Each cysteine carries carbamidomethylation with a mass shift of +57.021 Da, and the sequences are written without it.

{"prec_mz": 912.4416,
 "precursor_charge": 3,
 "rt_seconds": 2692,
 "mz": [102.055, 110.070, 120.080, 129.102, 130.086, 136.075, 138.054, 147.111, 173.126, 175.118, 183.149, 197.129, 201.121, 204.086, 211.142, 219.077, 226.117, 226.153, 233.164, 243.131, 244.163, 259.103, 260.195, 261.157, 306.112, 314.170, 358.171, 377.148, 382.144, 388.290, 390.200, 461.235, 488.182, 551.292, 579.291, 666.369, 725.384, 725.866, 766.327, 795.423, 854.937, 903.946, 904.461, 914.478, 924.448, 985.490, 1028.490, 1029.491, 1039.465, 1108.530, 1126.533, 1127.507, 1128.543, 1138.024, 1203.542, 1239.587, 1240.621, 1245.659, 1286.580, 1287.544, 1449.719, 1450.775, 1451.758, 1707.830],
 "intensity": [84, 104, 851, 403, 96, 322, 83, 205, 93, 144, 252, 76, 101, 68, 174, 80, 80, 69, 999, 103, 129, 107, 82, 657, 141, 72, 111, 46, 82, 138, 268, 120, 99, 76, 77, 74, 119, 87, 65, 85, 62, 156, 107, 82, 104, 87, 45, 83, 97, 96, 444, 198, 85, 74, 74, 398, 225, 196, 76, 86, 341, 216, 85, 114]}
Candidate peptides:
1. FLEASM(+15.99)AYVSGNPILSDEEYDKLK: 0.99
Mods: oxidation on M6
Molecular formula: C122H187N27O42S
Mass error: -0.7 ppm
Bond coverage: 15 of 23
Fragment annotation: a2 at 233.164, immonium F at 120.080, b2 at 261.157, y9 at 1126.533, y1-H2O at 129.102, y10 at 1239.587, y12 at 1449.719, immonium Y at 136.075, b3 at 390.200, internal PI-CO at 183.149, y1 at 147.111, internal PI at 211.142, y16 2+ at 903.946, internal ASM(+15.99) at 306.112, y3 at 388.290, b4 at 461.235, y12 2+ at 725.384, y15 at 1707.830, internal VSGN at 358.171, internal SGN at 259.103, y7 at 924.448, internal LE at 243.131, internal LS at 201.121, y1-NH3 at 130.086, y9-H2O at 1108.530, internal LS-CO at 173.126, y17 2+ at 985.490, y6 at 795.423, immonium E at 102.055, y2 at 260.195, internal M(+15.99)A at 219.077, b12 at 1286.580, y5 at 666.369, y20 2+ at 1138.024, internal LEA at 314.170, b7 at 766.327, internal ASM(+15.99)A at 377.148, b9 at 1028.490

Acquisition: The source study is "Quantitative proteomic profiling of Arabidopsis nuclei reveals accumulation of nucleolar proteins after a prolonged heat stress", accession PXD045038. The material is from Arabidopsis thaliana. Sample conditions: strain: Col-0; material: seedling nuclei; time: 15-day-old seedlings; medium: MS medium with 1% sucrose; extract: nuclear protein extract. The digestion used trypsin. Instrument | Q Exactive Plus.